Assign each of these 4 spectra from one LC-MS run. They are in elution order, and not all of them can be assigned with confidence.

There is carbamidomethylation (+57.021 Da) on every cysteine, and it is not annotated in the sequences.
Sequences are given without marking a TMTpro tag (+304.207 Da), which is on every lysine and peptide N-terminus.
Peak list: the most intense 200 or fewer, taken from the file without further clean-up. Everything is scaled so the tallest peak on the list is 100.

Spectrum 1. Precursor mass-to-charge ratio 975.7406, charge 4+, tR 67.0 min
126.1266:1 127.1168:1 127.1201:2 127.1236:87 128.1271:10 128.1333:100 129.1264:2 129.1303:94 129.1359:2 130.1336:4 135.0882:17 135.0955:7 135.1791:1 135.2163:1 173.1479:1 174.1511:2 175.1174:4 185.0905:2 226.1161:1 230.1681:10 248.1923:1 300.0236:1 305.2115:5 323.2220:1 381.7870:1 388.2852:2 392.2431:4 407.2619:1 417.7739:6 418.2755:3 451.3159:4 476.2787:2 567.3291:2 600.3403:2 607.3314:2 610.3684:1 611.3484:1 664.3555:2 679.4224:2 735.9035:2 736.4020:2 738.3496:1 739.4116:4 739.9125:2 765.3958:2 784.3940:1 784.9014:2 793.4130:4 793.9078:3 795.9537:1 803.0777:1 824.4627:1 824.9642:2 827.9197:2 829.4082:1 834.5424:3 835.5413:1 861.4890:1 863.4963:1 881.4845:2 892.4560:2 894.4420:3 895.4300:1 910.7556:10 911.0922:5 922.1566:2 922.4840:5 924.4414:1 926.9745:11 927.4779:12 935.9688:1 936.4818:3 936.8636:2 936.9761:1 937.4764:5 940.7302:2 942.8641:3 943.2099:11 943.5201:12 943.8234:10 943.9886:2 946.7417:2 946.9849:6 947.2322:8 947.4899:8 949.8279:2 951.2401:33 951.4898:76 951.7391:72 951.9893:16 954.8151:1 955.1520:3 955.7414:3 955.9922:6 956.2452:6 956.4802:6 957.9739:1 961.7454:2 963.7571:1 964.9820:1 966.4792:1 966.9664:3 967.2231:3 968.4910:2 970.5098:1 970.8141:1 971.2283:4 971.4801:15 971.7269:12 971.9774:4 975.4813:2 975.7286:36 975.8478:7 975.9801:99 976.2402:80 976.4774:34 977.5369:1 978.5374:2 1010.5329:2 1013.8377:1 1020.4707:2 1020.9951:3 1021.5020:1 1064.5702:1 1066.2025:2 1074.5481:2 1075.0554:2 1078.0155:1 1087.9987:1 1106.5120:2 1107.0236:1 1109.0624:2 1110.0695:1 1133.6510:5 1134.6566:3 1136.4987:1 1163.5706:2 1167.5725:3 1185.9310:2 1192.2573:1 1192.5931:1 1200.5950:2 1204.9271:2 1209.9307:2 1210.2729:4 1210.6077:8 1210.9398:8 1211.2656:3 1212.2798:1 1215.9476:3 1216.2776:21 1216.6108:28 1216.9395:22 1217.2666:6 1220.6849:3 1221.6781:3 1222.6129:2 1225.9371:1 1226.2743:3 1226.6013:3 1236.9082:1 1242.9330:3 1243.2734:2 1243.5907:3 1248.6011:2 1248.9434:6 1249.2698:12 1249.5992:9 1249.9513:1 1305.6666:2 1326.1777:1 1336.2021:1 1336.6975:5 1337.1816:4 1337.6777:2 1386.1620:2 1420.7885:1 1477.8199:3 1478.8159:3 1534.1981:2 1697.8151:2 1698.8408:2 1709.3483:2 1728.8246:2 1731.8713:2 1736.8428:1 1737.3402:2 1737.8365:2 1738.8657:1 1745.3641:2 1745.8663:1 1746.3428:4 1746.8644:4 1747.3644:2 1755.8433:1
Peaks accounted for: 175.1174 y1+ +R, 834.5424 y4+ +LNK, 417.7739 y4++, 1133.6510 y7+ +PSD, 567.3291 y7++, 1220.6849 y8+ +S, 1420.7885 y10+ +SL, 1477.8199 y11+ +G, 739.4116 y11++, 795.9537 y12++ +L, 824.4627 y13++ +G, 881.4845 y14++ +N, 1074.5481 y17++ +EQE, 954.8151 y20+++ +KDS[Phospho], 392.2431 b1+ +S, 607.3314 b3+ +SQ, 664.3555 b4+ +G, 765.3958 b5+ +T, 894.4420 b6+ +E, 735.9035 b9++ +SGK, 793.4130 b10++ +D, 1109.0624 y18-H3PO4++, 1746.3428 y27-NH3++, 784.9014 b10-NH3++, 827.9197 b11-H3PO4++, 956.4802 b13-H3PO4++, 1020.9951 b14-H3PO4++, 1078.0155 b15-H3PO4++, 951.2401 precursor-H3PO4++++, 971.2283 precursor-H2O++++, 971.4801 precursor-NH3++++, 975.7286 precursor++++, 305.2115 tag ion, 126.1266 tag reporter, 127.1201 tag reporter, 127.1236 tag reporter, 128.1271 tag reporter, 128.1333 tag reporter, 129.1264 tag reporter, 129.1303 tag reporter, 129.1359 tag reporter, 130.1336 tag reporter, 418.2755 y4++ M+1, 736.4020 b9++ M+1, 739.9125 y11++ M+1, 793.9078 b10++ M+1, 824.9642 y13++ M+1, 835.5413 y4+ M+1, 951.4898 precursor-H3PO4++++ M+1, 951.7391 precursor-H3PO4++++ M+2, 951.9893 precursor-H3PO4++++ M+3, 955.1520 y20+++ M+1, 971.7269 precursor-NH3++++ M+1, 971.9774 precursor-NH3++++ M+2, 975.9801 precursor++++ M+1, 1021.5020 b14-H3PO4++ M+1, 1075.0554 y17++ M+1, 1134.6566 y7+ M+1, 1221.6781 y8+ M+1, 1478.8159 y11+ M+1
Best hit: SSQGTESGKDS[Phospho]EQENGLGSLSPSDLNKR (98%)

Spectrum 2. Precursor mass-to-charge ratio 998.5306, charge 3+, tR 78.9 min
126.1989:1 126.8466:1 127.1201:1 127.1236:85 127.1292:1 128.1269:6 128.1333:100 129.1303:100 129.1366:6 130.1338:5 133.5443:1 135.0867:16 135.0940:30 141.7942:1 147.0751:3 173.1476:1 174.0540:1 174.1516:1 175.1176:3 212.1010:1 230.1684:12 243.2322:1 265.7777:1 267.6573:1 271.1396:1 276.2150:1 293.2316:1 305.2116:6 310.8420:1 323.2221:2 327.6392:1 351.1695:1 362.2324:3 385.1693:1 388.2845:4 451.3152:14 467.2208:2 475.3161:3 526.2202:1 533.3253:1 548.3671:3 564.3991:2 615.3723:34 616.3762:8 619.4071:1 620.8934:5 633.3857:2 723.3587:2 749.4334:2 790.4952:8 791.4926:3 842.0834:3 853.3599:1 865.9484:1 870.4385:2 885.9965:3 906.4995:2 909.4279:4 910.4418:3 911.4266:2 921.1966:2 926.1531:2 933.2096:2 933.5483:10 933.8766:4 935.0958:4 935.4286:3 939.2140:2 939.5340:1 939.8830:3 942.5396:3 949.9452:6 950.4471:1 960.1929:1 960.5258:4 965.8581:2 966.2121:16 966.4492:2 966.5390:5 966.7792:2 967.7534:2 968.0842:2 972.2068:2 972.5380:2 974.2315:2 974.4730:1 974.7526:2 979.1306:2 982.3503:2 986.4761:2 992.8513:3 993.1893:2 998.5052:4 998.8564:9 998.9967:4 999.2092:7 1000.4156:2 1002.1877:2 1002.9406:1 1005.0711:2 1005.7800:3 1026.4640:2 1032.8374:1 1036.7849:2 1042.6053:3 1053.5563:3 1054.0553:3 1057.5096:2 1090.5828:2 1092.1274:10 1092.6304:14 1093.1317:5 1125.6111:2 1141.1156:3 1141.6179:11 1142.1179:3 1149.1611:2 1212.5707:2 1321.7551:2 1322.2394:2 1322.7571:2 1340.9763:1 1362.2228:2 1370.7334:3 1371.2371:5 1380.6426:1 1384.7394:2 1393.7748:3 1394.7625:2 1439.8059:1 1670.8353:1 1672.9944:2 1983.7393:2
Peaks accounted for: 451.3152 y1+ +K, 564.3991 y2+ +I, 790.4952 y4+ +PE, 885.9965 y10++, 1141.1156 y15++, 362.2324 b1+ +G, 475.3161 b2+ +I, 1092.1274 y15-H3PO4++, 615.3723 b4-H3PO4+, 1125.6111 b9-H3PO4+, 1053.5563 b15-H3PO4++, 992.8513 precursor-NH3+++, 305.2116 tag ion, 127.1201 tag reporter, 127.1236 tag reporter, 127.1292 tag reporter, 128.1269 tag reporter, 128.1333 tag reporter, 129.1303 tag reporter, 129.1366 tag reporter, 130.1338 tag reporter, 616.3762 b4-H3PO4+ M+1, 791.4926 y4+ M+1, 993.1893 precursor-NH3+++ M+1, 1054.0553 b15-H3PO4++ M+1, 1092.6304 y15-H3PO4++ M+1, 1093.1317 y15-H3PO4++ M+2
Best hit: GIGT[Phospho]PPNTTPIKNGS[Phospho]PEIK (75%); GIGTPPNTT[Phospho]PIKNGS[Phospho]PEIK (10%)
Localization is not certain.

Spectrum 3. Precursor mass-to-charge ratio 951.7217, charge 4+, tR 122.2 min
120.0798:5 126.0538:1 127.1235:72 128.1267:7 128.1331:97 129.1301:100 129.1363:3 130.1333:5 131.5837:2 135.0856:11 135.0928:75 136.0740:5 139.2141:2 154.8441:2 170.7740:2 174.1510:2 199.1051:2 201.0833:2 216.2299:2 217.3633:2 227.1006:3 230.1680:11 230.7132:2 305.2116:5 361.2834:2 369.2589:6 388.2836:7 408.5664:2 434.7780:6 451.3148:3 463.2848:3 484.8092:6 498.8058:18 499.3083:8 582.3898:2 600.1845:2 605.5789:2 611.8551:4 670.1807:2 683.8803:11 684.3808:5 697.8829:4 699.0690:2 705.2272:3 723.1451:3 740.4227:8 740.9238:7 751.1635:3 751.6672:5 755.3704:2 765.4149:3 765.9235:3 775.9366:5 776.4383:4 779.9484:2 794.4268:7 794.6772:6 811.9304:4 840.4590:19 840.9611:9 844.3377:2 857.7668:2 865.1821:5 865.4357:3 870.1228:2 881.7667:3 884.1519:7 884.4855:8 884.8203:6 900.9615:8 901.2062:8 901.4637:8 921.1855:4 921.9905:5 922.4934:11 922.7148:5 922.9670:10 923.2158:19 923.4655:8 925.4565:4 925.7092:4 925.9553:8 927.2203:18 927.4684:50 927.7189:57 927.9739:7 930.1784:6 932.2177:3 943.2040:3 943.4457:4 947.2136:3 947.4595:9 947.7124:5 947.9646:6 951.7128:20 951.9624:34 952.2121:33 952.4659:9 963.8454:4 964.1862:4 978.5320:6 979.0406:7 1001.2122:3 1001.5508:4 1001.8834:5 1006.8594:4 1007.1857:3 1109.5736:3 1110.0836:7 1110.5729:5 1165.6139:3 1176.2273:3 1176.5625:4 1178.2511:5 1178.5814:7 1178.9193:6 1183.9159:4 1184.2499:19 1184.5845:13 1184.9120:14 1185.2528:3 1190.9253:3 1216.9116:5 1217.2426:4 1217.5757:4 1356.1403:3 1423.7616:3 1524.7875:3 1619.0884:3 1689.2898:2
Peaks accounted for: 369.2589 b1++ +K, 434.7780 b2++ +M, 463.2848 b3++ +G, 498.8058 b4++ +A, 611.8551 b6++ +PE, 683.8803 b8++ +SG, 740.4227 b9++ +L, 775.9366 b10++ +A, 840.4590 b11++ +E, 921.9905 b12++ +Y, 978.5320 b13++ +L, 1109.5736 b15++ +FD, 884.1519 b16+++ +K, 1001.2122 b19+++ +HTL, 705.2272 y7-H3PO4+, 927.2203 precursor-H3PO4++++, 947.2136 precursor-H2O++++, 947.4595 precursor-NH3++++, 951.7128 precursor++++, 120.0798 imm F, 136.0740 imm Y, 305.2116 tag ion, 127.1235 tag reporter, 128.1267 tag reporter, 128.1331 tag reporter, 129.1301 tag reporter, 129.1363 tag reporter, 130.1333 tag reporter, 499.3083 b4++ M+1, 684.3808 b8++ M+1, 740.9238 b9++ M+1, 776.4383 b10++ M+1, 840.9611 b11++ M+1, 884.4855 b16+++ M+1, 884.8203 b16+++ M+2, 922.4934 b12++ M+1, 927.4684 precursor-H3PO4++++ M+1, 927.7189 precursor-H3PO4++++ M+2, 927.9739 precursor-H3PO4++++ M+3, 947.7124 precursor-NH3++++ M+1, 947.9646 precursor-NH3++++ M+2, 951.9624 precursor++++ M+1, 952.2121 precursor++++ M+2, 952.4659 precursor++++ M+3, 979.0406 b13++ M+1, 1001.5508 b19+++ M+1, 1001.8834 b19+++ M+2, 1110.0836 b15++ M+1
Best hit: KMGAPESGLAEYLFDKHTLGDS[Phospho]DNES (80%); KMGAPESGLAEYLFDKHT[Phospho]LGDSDNES (15%)
Localization is not certain.

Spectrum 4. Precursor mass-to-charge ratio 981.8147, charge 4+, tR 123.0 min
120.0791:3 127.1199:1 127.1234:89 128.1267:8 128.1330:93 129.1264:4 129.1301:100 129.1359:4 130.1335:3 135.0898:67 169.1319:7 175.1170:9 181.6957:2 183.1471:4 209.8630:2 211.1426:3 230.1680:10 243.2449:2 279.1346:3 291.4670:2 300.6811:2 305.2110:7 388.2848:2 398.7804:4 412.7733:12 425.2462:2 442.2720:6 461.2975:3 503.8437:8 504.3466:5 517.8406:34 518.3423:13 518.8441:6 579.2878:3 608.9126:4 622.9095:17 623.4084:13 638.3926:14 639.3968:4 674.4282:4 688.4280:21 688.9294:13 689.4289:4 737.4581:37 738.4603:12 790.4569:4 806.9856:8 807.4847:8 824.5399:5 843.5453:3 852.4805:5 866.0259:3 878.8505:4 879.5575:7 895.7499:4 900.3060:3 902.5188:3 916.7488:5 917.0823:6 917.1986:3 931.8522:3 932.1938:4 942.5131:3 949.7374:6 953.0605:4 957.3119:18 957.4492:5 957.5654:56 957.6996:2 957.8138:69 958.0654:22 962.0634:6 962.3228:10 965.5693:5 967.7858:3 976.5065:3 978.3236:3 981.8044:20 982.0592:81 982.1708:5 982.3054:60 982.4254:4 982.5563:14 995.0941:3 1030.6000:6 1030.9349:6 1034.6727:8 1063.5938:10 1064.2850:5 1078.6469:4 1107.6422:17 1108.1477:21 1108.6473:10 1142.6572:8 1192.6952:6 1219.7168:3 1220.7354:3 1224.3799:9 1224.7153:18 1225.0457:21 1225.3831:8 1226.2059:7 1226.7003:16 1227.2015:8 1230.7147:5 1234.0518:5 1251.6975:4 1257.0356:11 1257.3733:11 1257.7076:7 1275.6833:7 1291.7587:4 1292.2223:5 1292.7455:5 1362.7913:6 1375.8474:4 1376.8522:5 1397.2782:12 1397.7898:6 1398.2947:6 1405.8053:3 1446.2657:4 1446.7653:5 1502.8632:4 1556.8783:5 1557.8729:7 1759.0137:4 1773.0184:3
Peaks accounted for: 175.1170 y1+ +R, 442.2720 y4+ +PVA, 638.3926 y6+ +PV, 737.4581 y7+ +V, 852.4805 y8+ +D, 965.5693 y9+ +L, 1078.6469 y10+ +L, 1192.6952 y11+ +N, 1291.7587 y12+ +V, 1362.7913 y13+ +A, 1556.8783 y15+ +GH, 995.0941 y16++ +K, 1107.6422 y18++ +PQ, 824.5399 b2+ +SK, 412.7733 b2++, 461.2975 b3++ +P, 1034.6727 b4+ +I, 517.8406 b4++, 622.9095 b6++ +PI, 1375.8474 b7+ +M, 688.4280 b7++, 425.2462 y4-NH3+, 1226.2059 y21-H3PO4++, 806.9856 b10-H3PO4++, 957.3119 precursor-H3PO4++++, 981.8044 precursor++++, 305.2110 tag ion, 127.1199 tag reporter, 127.1234 tag reporter, 128.1267 tag reporter, 128.1330 tag reporter, 129.1264 tag reporter, 129.1301 tag reporter, 129.1359 tag reporter, 130.1335 tag reporter, 518.3423 b4++ M+1, 518.8441 b4++ M+2, 623.4084 b6++ M+1, 639.3968 y6+ M+1, 688.9294 b7++ M+1, 689.4289 b7++ M+2, 738.4603 y7+ M+1, 807.4847 b10-H3PO4++ M+1, 957.5654 precursor-H3PO4++++ M+1, 957.8138 precursor-H3PO4++++ M+2, 958.0654 precursor-H3PO4++++ M+3, 982.0592 precursor++++ M+1, 982.3054 precursor++++ M+2, 982.5563 precursor++++ M+3, 1108.1477 y18++ M+1, 1108.6473 y18++ M+2, 1226.7003 y21-H3PO4++ M+1, 1227.2015 y21-H3PO4++ M+2, 1376.8522 b7+ M+1, 1557.8729 y15+ M+1
Best hit: SKPIPIMPAS[Phospho]PQKGHAVNLLDVPVPVAR (99%)

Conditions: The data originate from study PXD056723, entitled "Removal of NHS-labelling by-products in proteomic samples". Species listed for the study: Homo sapiens and Bos taurus. Sample details: strain: Expi293; material: cell line tryptic peptides; treatment: pooled quench conditions; extract: phosphopeptide enriched (Zr IMAC); pooled channels: Tris, hydroxylamine, methylamine quench. The digestion used trypsin. Peptides were fragmented with HCD and the spectra were recorded on Orbitrap Ascend.